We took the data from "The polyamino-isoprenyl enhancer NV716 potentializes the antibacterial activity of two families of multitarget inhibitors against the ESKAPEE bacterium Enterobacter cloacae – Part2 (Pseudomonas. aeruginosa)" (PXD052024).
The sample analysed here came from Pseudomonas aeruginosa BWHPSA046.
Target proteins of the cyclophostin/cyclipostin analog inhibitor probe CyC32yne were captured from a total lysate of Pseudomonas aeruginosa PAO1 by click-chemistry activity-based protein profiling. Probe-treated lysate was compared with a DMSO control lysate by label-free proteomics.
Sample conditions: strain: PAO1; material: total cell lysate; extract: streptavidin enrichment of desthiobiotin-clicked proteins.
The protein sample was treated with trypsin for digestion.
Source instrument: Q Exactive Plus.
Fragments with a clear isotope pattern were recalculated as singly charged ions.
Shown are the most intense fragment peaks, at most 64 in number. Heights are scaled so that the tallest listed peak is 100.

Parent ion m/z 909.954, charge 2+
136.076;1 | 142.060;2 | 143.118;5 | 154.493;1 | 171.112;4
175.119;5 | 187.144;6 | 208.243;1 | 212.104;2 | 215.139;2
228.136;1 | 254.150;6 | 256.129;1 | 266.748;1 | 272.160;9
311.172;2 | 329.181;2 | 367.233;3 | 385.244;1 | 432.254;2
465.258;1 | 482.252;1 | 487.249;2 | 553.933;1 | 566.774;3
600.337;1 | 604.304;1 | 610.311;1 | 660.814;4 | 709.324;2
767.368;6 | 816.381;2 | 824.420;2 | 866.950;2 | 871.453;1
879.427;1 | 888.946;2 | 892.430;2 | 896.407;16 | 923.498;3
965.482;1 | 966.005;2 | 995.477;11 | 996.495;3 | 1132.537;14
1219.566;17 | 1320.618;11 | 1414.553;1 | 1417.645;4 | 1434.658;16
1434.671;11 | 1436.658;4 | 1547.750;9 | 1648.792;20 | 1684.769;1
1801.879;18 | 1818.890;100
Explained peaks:
| m/z | ion |
|---|---|
| 175.12 | y1 |
| 432.25 | y4 |
| 604.30 | y5 |
| 767.37 | y6 |
| 896.41 | y7 |
| 995.48 | y8 |
| 1132.54 | y9 |
| 566.77 | y9 2+ |
| 1219.57 | y10 |
| 1320.62 | y11 |
| 660.81 | y11 2+ |
| 1434.66 | y12 |
| 1547.75 | y13 |
| 1648.79 | y14 |
| 171.11 | b2 |
| 272.16 | b3 |
| 385.24 | b4 |
| 600.34 | b6 |
| 824.42 | b8 |
| 923.50 | b9 |
| 1417.65 | y12-NH3 |
| 709.32 | y12-NH3 2+ |
| 816.38 | y14-NH3 2+ |
| 254.15 | b3-H2O |
| 367.23 | b4-H2O |
| 482.25 | b5-NH3 |
| 143.12 | a2 |
| 1818.89 | p |
| 187.14 | internal-IT-CO |
| 215.14 | internal-IT |
| 228.14 | internal-IN |
| 311.17 | internal-TIN-H2O |
| 329.18 | internal-TIN |
| 136.08 | immonium Y |
Rank 1: GITINTSHVEYD[+57.0215]SAVR, very likely
Mods: carbamidomethylation on D12; Molecular formula: C77H123N23O28; Monoisotopic mass: 1817.8908 Da; Bonds covered: 12 of 15; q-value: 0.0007; From protein: Elongation factor Tu (tufA, P09591); Neutral mass: 1817.893 Da; Order not shown by the fragments: G1-I2, S13-V15